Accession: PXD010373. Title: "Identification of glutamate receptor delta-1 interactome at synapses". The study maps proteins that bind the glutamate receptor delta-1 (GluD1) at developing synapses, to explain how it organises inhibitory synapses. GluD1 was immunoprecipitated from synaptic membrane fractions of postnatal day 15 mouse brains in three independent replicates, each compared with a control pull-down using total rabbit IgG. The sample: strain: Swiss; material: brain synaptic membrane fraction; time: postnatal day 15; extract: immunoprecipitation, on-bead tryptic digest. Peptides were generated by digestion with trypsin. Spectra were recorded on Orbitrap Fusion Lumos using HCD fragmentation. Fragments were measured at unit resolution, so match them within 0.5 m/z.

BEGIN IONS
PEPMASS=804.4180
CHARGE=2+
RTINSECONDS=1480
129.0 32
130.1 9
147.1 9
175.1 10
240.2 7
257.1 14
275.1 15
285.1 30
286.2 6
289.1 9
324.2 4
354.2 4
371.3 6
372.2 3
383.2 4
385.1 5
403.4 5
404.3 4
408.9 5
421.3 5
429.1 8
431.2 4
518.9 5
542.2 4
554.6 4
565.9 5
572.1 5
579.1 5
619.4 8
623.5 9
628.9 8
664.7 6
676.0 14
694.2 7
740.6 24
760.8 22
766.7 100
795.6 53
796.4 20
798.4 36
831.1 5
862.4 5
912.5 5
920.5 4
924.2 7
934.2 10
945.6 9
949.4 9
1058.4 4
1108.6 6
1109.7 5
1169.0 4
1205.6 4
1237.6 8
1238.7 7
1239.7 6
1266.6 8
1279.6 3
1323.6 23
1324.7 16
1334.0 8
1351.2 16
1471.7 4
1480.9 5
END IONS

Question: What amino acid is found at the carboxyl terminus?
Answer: Lysine, written K.

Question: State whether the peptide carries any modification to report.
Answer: The answer is no.

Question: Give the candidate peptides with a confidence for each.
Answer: KELEEEVSNFQKK, probability 99%

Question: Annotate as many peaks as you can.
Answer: 129.0 y1-H2O, 147.1 y1, 240.2 b2-H2O, 257.1 y2-H2O, 275.1 y2, 354.2 b3-NH3, 371.3 b3, 385.1 y3-H2O, 403.4 y3, 429.1 b7(2+), 619.4 y10(2+), 676.0 y11(2+), 740.6 y12(2+), 795.6 prec-H2O(2+), 1058.4 b9, 1108.6 y9, 1109.7 y9 M+1, 1205.6 b10, 1237.6 y10, 1238.7 y10 M+1